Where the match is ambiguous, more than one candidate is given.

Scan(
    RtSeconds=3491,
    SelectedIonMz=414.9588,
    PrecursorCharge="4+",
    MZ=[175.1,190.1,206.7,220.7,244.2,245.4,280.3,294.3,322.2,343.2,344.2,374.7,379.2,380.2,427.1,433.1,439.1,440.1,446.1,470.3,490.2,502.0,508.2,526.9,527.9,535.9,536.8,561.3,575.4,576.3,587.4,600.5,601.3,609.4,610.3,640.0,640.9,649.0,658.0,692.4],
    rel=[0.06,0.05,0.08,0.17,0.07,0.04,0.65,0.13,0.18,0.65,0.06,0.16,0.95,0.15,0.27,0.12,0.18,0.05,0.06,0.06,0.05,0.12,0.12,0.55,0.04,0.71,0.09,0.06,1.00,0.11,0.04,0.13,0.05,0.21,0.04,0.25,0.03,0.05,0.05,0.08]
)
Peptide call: SRVPFMHFFEGFR - near certain
PTMs: none
Elemental formula: C79H109N21O17S
Error: +1.8 ppm
Species: Cutibacterium granulosum
Observed mass: 1655.806 Da
Order not shown by the fragments: S1-R2, H7-F8
Annotated peaks: y(1) = 175.1, y(2) = 322.2, y(3) = 379.2, y(3)²⁺ = 190.1, y(4) = 508.2, y(7)²⁺ = 470.3, y(8)²⁺ = 535.9, y(9)²⁺ = 609.4, y(10)²⁺ = 658.0, y(10)³⁺ = 439.1, b(2) = 244.2, b(3) = 343.2, b(4)²⁺ = 220.7, b(5) = 587.4, b(5)²⁺ = 294.3, b(8)²⁺ = 502.0, b(9)²⁺ = 575.4, b(10)²⁺ = 640.0, b(10)³⁺ = 427.1, y(4)-H2O = 490.2, y(8)-H2O²⁺ = 526.9, y(9)-H2O²⁺ = 600.5, y(3) isotope = 380.2

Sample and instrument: This one is from Cutibacterium granulosum DSM 20700. Digest: trypsin. Instrument = Orbitrap Fusion Lumos; fragmentation = CID. Expect fragment mass errors of up to 0.5 m/z.